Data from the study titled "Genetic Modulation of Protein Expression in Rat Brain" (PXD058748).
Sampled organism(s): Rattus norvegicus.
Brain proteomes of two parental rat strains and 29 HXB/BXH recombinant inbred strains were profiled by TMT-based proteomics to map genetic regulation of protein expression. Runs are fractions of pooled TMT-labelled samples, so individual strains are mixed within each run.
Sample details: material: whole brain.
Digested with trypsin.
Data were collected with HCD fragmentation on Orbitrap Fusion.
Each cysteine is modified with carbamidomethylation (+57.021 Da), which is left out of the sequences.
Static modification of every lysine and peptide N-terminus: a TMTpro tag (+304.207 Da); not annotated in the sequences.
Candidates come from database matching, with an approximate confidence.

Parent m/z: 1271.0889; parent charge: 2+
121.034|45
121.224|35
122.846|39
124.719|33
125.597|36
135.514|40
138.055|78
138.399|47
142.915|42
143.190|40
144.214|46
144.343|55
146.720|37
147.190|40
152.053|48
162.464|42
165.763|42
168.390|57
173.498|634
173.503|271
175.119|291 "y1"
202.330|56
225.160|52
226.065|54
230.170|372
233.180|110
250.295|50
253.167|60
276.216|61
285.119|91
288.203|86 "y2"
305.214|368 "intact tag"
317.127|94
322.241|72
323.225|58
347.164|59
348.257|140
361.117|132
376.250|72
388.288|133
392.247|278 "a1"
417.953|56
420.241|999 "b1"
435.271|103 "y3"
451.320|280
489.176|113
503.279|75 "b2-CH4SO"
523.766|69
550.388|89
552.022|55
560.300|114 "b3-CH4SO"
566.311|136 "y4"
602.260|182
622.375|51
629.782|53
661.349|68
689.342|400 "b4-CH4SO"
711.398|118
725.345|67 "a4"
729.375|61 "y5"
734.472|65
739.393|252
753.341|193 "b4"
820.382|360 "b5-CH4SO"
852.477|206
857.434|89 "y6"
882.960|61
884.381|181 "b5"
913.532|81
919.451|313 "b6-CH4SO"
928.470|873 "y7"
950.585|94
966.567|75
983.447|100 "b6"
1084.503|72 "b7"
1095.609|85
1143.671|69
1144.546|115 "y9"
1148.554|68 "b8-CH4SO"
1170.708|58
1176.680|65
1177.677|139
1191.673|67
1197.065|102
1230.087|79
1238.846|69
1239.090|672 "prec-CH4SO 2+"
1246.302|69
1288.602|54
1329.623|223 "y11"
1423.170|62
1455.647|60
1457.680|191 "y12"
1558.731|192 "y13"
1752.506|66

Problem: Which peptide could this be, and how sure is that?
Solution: DM(ox)GEMVTQGQTDAQYMFLR (98%)